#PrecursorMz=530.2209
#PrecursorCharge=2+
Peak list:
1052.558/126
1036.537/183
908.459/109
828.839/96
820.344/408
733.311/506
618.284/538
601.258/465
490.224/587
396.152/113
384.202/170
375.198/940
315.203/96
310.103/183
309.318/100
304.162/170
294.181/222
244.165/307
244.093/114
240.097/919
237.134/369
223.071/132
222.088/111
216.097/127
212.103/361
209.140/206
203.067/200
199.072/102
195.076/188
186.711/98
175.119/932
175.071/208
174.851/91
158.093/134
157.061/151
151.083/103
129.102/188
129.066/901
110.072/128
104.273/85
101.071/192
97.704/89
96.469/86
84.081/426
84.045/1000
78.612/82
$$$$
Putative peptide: (pyro)-QQSDQDAER
How sure: 99%
Not ruled out: none close
Modifications: cyclisation to pyroglutamate on the N-terminus | Formula: C40H62N14O20 | Calculated monoisotopic mass: 1058.4265 Da | Precursor error: +0.7 ppm | Matched intensity: 63% | Cleavages seen: 7 of 8 | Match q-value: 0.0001 | Source protein: Plectin (Plec, P30427) | Neutral mass: 1058.427 Da | Residues the ladder does not order: Q1-Q2
Ion assignments:
84.045 → a1
101.071 → Q immonium
158.093 → y1-NH3
175.071 → int(SD-CO)
175.119 → y1
203.067 → int(SD)
212.103 → a2
216.097 → int(QS)
222.088 → b2-H2O
223.071 → b2-NH3
240.097 → b2
244.093 → int(DQ)
304.162 → y2
310.103 → b3-NH3
375.198 → y3
490.224 → y4
601.258 → y5-NH3
618.284 → y5
733.311 → y6
820.344 → y7

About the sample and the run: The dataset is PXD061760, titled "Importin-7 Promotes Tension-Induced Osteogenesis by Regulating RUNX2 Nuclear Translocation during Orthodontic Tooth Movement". Sample species: Rattus norvegicus. Experimental condition: material: bone marrow mesenchymal stem cells (lysate); pull-down: IgG control; extract: immunoprecipitate. Proteins were cut into peptides with trypsin. Instrument: Q Exactive. The software merged each recognised isotope cluster into one peak at charge 1.